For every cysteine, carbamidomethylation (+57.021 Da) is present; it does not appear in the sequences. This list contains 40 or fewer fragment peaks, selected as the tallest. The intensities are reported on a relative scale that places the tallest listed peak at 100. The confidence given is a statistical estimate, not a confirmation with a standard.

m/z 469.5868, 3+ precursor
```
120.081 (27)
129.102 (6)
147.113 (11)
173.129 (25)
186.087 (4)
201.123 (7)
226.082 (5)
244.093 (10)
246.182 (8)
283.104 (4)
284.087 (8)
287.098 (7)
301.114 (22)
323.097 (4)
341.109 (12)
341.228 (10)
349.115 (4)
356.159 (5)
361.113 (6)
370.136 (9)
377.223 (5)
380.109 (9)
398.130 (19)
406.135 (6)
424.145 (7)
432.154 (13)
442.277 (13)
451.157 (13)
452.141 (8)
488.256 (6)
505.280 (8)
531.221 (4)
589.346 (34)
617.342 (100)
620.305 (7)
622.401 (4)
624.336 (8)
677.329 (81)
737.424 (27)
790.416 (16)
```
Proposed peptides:
* RLAEFLGDQMVK - 0.99
Calculated mass: 1405.7388 Da; Measured neutral mass: 1405.739 Da; Residues whose order the peaks leave open: R1-A3, E4-F5
Annotated peaks:
- imm(F), 120.081
- y1-H2O+, 129.102
- y1+, 147.113
- internal DQ, 244.093
- y2+, 246.182
- internal GDQ, 301.114
- b3+, 341.228
- y3+, 377.223
- internal GDQM, 432.154
- y4-NH3+, 488.256
- y4+, 505.280
- a5+, 589.346
- b5+, 617.342
- y5+, 620.305
- y6+, 677.329
- y7+, 790.416

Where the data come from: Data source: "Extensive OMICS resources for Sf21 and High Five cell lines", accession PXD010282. The study covers Spodoptera frugiperda and Trichoplusia ni. Sample conditions: strain: High Five; material: cells; extract: tryptic peptides, high pH reversed-phase prefractionated; method: MaxQuant Andromeda peak list, HCD FTMS. Protein digestion was performed with trypsin. These are deconvoluted peaks, so an ion of higher charge, the precursor included, can appear at its 1+ m/z.